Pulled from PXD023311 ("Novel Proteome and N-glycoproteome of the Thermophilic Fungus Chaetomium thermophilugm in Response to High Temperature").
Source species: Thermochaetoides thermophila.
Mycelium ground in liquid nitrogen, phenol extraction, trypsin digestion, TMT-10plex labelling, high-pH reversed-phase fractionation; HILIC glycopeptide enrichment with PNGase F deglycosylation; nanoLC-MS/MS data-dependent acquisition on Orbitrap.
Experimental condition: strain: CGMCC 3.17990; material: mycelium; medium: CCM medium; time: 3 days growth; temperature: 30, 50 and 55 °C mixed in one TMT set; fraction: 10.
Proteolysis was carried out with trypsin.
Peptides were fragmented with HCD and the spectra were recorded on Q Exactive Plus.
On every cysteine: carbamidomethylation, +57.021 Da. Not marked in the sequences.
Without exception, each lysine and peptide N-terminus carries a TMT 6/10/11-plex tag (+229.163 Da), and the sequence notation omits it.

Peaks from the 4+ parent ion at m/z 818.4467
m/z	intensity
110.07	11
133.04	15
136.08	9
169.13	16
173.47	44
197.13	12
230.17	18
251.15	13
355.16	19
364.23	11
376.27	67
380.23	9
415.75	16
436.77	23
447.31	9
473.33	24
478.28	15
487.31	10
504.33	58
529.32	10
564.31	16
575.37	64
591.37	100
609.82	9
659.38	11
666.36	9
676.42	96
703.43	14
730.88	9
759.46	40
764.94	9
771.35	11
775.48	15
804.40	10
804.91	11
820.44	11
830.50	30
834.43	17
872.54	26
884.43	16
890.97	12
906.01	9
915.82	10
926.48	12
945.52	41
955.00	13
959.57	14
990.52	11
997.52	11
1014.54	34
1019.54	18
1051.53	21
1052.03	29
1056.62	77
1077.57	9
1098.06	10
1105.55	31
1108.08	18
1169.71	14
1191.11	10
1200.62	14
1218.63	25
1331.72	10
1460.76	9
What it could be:
  TFLPAADCLLEM[+15.9949]MILHLPSPVTAQK (80%)
  TFLPAADCLLEMM[+15.9949]ILHLPSPVTAQK (15%)
Taxon: Chaetomium thermophilum; Observed mass: 3269.758 Da
Matched peaks for the first candidate: 376.27: y1, 504.33: y2, 575.37: y3, 676.42: y4, 775.48: y5, 872.54: y6, 436.77: y6++, 959.57: y7, 1056.62: y8, 1169.71: y9, 906.01: y14++, 478.28: b2, 591.37: b3, 759.46: b5, 830.50: b6, 945.52: b7, 1105.55: b8, 1218.63: b9, 1331.72: b10, 1460.76: b11, 1051.53: b16++, 1108.08: b17++, 487.31: y2-NH3, 1200.62: b9-H2O, 1191.11: b19-H2O++, 169.13: int. PV-CO, 197.13: int. PV, 251.15: int. LH, 355.16: int. PAAD, 364.23: int. ILH, 110.07: imm H, 133.04: imm C(cam), 230.17: intact tag, 1052.03: b16++ isotope